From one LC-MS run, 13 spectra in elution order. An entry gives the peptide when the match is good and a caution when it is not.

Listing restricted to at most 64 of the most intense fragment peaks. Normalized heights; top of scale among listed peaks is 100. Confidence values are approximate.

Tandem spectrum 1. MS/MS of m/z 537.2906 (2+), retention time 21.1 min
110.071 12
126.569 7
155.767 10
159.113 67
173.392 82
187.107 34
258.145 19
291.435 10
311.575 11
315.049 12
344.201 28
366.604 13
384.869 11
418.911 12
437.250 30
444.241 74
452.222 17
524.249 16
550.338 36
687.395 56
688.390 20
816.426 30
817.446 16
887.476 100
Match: SVAEHIVYR
How sure: 99%
Other contenders: none
Stretches of unproven order: S1-V2, V7-R9
Peak assignments: 887.476 = y7; 444.241 = y7(2+); 159.113 = a2; 687.395 = y5; 550.338 = y4; 187.107 = b2; 437.250 = y3; 344.201 = y5(2+); 258.145 = b3; 524.249 = b5; 110.071 = immonium H

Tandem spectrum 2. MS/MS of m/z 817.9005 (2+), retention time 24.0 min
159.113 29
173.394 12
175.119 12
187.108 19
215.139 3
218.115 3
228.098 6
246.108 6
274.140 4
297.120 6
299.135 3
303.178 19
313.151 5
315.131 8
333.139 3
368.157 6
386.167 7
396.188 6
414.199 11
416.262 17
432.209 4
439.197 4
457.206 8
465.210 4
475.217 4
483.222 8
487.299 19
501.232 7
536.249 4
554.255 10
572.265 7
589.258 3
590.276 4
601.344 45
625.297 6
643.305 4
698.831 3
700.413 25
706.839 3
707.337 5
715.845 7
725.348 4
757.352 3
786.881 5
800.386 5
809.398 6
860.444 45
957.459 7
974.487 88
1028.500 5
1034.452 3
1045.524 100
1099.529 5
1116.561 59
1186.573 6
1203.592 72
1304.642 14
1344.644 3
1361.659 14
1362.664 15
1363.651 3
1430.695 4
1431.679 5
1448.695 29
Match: SVSGTSAANC[Carbamidomethyl]VNALQR
How sure: 99%
Other contenders: none
Stretches of unproven order: S1-V2
Peak assignments: 1045.524 = y9; 974.487 = y8; 1203.592 = y11; 1116.561 = y10; 860.444 = y7; 601.344 = y5; 159.113 = a2; 1448.695 = y14; 700.413 = y6; 303.178 = y2; 187.108 = b2; 487.299 = y4; 416.262 = y3; 1362.664 = y13 iso1; 1304.642 = y12; 1361.659 = y13; 175.119 = y1; 414.199 = b5-18; 957.459 = y8-17; 501.232 = b6-18; 572.265 = b7-18; 715.845 = y14-18(2+); 246.108 = int SGT; 1186.573 = y11-17; 228.098 = int SGT-18; 1431.679 = y14-17; 313.151 = b4-18; 1028.500 = y9-17; 1099.529 = y10-17; 643.305 = b8-18; 274.140 = b3; 432.209 = b5; 1430.695 = y14-18; 590.276 = b7; 757.352 = b9-18; 1034.452 = b11; 1344.644 = y13-17; 333.139 = int SGTS

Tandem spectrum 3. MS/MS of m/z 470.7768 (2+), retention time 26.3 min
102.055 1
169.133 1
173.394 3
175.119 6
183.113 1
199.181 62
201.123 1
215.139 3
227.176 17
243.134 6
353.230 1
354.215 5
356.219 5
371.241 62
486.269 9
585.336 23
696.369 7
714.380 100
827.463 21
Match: IIEVDPVR
How sure: 99%
Other contenders: none
Stretches of unproven order: P6-V7
Peak assignments: 714.380 = y6; 199.181 = a2; 371.241 = y3; 585.336 = y5; 827.463 = y7; 227.176 = b2; 486.269 = y4; 696.369 = y6-18; 175.119 = y1; 243.134 = int IE; 356.219 = b3; 354.215 = y3-17; 215.139 = int IE-28; 102.055 = immonium E; 353.230 = y3-18

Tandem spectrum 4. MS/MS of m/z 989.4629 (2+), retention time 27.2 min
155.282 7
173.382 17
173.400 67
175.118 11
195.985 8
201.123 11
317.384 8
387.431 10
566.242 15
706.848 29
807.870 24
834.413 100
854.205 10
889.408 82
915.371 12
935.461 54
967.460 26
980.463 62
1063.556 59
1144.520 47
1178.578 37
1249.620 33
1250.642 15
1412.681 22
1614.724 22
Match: TVYSDYADKTPTGGFAER
How sure: 99%
Other contenders: none
Stretches of unproven order: T1-V2, S4-D5, P11-E17
Peak assignments: 834.413 = y8; 889.408 = y16(2+); 980.463 = p-18(2+); 1063.556 = y10; 935.461 = y9; 1144.520 = b10; 1178.578 = y11; 1249.620 = y12; 706.848 = y13(2+); 807.870 = y15(2+); 1412.681 = y13; 1614.724 = y15; 566.242 = b5; 915.371 = b8; 175.118 = y1; 201.123 = b2

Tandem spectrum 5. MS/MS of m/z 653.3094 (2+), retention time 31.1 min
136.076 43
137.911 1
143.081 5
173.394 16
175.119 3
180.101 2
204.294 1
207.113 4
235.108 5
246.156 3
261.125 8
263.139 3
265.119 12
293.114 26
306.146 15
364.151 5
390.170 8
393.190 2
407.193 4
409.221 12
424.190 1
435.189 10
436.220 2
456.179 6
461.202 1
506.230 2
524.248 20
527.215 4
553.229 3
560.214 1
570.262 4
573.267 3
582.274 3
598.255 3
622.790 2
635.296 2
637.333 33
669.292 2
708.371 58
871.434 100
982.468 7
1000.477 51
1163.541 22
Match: AAYEYALDYAR
How sure: 99%
Other contenders: none
Stretches of unproven order: none
Peak assignments: 871.434 = y7; 708.371 = y6; 1000.477 = y8; 136.076 = immonium Y; 637.333 = y5; 293.114 = int YE; 1163.541 = y9; 524.248 = y4; 306.146 = b3; 409.221 = y3; 265.119 = int YE-28; 435.189 = b4; 982.468 = y8-18; 456.179 = int YEY; 143.081 = b2; 364.151 = int AYE; 235.108 = int AY; 527.215 = int AYEY; 570.262 = a5; 407.193 = a4; 207.113 = int AY-28; 598.255 = b5; 246.156 = y2; 175.119 = y1; 582.274 = y9(2+); 573.267 = y9-18(2+); 669.292 = b6; 436.220 = y7(2+)

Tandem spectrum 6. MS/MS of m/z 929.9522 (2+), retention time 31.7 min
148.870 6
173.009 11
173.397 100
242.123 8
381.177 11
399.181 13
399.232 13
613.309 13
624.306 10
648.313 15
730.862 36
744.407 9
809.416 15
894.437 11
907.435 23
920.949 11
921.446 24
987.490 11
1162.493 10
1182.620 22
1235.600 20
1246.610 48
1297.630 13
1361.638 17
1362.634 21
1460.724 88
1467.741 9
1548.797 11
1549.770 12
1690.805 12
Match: APTEPQTFENFEAHLK
How sure: 90%
Other contenders: none
Stretches of unproven order: T3-E4, P5-Q6, T7-F8, E9-N10, F11-K16
Peak assignments: 1460.724 = y12; 730.862 = y12(2+); 921.446 = p-17(2+); 1235.600 = y10; 399.181 = b4; 1690.805 = y14; 987.490 = y8; 920.949 = p-18(2+); 894.437 = y15(2+); 381.177 = b4-18; 624.306 = b6; 744.407 = y6
Probable second peptide in the scan: VDIAVDPIEGTTPTAM[Oxidation]GR, charge 2, m/z 929.96; its peaks: 648.313 = y6; 907.435 = y9; 1246.610 = y12; 1361.638 = y13

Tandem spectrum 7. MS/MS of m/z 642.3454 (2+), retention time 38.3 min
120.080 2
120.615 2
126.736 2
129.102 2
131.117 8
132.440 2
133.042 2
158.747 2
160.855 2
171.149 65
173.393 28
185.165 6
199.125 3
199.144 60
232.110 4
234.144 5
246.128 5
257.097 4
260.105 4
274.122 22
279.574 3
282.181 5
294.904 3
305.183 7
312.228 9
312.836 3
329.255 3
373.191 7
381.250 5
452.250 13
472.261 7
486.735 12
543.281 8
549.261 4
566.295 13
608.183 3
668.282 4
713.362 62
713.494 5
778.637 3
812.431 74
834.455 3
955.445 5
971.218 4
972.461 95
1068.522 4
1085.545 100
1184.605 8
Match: VVLC[Carbamidomethyl]VFNFASK
How sure: 99%
Other contenders: none
Stretches of unproven order: S10-K11
Peak assignments: 1085.545 = y9; 972.461 = y8; 812.431 = y7; 171.149 = a2; 713.362 = y6; 199.144 = b2; 274.122 = int LC[Carbamidomethyl]; 566.295 = y5; 452.250 = y4; 486.735 = y8(2+); 312.228 = b3; 543.281 = y9(2+); 1184.605 = y10; 472.261 = b4; 305.183 = y3; 373.191 = int VLC[Carbamidomethyl]; 246.128 = int LC[Carbamidomethyl]-28; 234.144 = y2; 955.445 = y8-17; 260.105 = int C[Carbamidomethyl]V; 549.261 = y5-17; 1068.522 = y9-17; 232.110 = int C[Carbamidomethyl]V-28; 133.042 = immonium C(cam); 129.102 = y1-18; 120.080 = immonium F

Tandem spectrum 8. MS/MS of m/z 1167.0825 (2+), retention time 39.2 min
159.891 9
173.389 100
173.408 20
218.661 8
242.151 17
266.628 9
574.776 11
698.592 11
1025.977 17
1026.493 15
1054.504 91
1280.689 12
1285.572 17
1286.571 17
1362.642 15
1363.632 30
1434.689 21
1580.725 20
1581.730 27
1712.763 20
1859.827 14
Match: LLGPQLMFAGGGHPTTAWYGMK
How sure: 60%
Other contenders: anything else [40%]
Peak assignments: 1054.504 = y9; 1581.730 = y15 iso1; 1580.725 = y15; 1362.642 = y13

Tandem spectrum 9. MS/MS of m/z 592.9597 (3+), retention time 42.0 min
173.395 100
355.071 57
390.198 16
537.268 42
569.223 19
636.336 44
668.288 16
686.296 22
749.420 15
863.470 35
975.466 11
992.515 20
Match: EDDGGLVVENLVFGGEK
How sure: 90%
Other contenders: none
Stretches of unproven order: E1-V7, G14-K17
Peak assignments: 636.336 = y6; 537.268 = y5; 863.470 = y8; 686.296 = b7; 992.515 = y9; 569.223 = b6-18; 390.198 = y4; 668.288 = b7-18; 749.420 = y7

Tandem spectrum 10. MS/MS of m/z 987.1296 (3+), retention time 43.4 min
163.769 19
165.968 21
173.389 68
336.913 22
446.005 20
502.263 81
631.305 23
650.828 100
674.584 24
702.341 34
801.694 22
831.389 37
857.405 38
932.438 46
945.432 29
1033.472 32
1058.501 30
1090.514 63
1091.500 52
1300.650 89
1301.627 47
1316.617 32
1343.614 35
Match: DSEQGIDSLIDAVNSDPLGTTEAEPETR
How sure: 90%
Other contenders: none
Stretches of unproven order: D1-L9, D11-V13, N14-D16, P17-L18, P25-R28
Peak assignments: 650.828 = y12(2+); 1300.650 = y12; 502.263 = y4; 1090.514 = y10; 932.438 = y8; 831.389 = y7; 1343.614 = b13; 702.341 = y6; 1033.472 = y9; 1058.501 = b10; 945.432 = b9; 631.305 = y5

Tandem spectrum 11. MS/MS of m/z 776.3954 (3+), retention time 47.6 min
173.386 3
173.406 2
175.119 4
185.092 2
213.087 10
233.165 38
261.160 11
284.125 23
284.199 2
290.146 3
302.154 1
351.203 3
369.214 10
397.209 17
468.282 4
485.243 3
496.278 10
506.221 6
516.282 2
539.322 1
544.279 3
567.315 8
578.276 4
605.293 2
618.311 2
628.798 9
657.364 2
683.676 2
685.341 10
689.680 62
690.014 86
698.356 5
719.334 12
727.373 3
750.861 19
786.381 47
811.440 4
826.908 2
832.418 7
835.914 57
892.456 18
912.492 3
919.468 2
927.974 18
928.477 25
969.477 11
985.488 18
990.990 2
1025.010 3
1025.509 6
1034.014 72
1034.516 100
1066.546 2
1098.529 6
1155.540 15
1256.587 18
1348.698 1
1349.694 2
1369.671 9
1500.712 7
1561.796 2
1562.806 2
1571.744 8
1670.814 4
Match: FLPDAIVAMLTGEHINVSEDR
How sure: 99%
Other contenders: none
Stretches of unproven order: S18-E19
Peak assignments: 1034.516 = y19(2+) iso1; 690.014 = y19(3+) iso1; 1034.014 = y19(2+); 689.680 = y19(3+); 835.914 = y15(2+); 786.381 = y14(2+); 233.165 = a2; 928.477 = y17(2+) iso1; 284.125 = int PDA; 750.861 = y13(2+); 927.974 = y17(2+); 892.456 = y16(2+); 985.488 = y18(2+); 1256.587 = y11; 397.209 = int LPDA; 1155.540 = y10; 719.334 = y6; 261.160 = b2; 969.477 = y8; 685.341 = y12(2+); 496.278 = int PDAIV; 213.087 = int PD; 1369.671 = y12; 628.798 = y11(2+); 567.315 = int PDAIVA; 1571.744 = y14; 832.418 = y7; 1500.712 = y13; 1025.509 = y19-17(2+); 506.221 = y4; 1098.529 = y9; 578.276 = y10(2+); 175.119 = y1; 1670.814 = y15; 727.373 = y20(3+); 544.279 = b5; 290.146 = y2; 1025.010 = y19-18(2+); 485.243 = y8(2+); 185.092 = int PD-28; 826.908 = y15-18(2+); 605.293 = y5; 284.199 = int AIV; 516.282 = a5; 657.364 = b6; 919.468 = y17-17(2+); 302.154 = int VAM

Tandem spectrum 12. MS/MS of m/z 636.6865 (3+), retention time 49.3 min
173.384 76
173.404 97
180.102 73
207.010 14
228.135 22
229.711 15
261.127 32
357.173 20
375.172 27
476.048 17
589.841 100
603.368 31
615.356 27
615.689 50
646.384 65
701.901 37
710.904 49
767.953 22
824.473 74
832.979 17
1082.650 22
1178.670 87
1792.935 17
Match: LM[Oxidation]NLELPIDHLLAMLR
How sure: 90%
Other contenders: none
Stretches of unproven order: L1-M2, P7-L11, L12-R16
Peak assignments: 589.841 = y10(2+); 1178.670 = y10; 824.473 = y14(2+); 646.384 = y11(2+); 615.689 = p-64(3+) iso1; 710.904 = y12(2+); 701.901 = y12-18(2+); 261.127 = b2; 603.368 = y5; 375.172 = b3; 615.356 = p-64(3+); 228.135 = int NL

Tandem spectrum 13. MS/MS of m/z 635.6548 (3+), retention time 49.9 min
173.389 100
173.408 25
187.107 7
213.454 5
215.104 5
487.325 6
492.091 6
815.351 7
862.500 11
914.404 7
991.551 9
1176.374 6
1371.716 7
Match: DVINDEEVEEVFAVLGK
How sure: 90%
Other contenders: none
Stretches of unproven order: D1-V2, I3-E7, E10-F12, A13-K17
Peak assignments: 862.500 = y8; 991.551 = y9; 815.351 = b7; 187.107 = a2; 914.404 = b8; 487.325 = y5; 215.104 = b2

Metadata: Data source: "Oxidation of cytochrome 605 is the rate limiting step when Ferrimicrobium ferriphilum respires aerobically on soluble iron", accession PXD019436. Organism(s): Ferrimicrobium acidiphilum DSM 19497. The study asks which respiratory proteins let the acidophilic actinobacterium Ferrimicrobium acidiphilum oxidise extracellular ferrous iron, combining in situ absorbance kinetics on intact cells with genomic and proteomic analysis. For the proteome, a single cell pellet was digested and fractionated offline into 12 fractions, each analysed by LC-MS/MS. Cells lysed in 1% SDS with sonication, reduced with TCEP, alkylated with iodoacetamide, chloroform-methanol precipitated, trypsin digested, SepPak cleaned, basic reverse phase fractionated into 12 fractions; nano C18 LC on Orbitrap Fusion, DDA HCD. Cleavage enzyme: trypsin. Data were collected with HCD fragmentation on Orbitrap Fusion.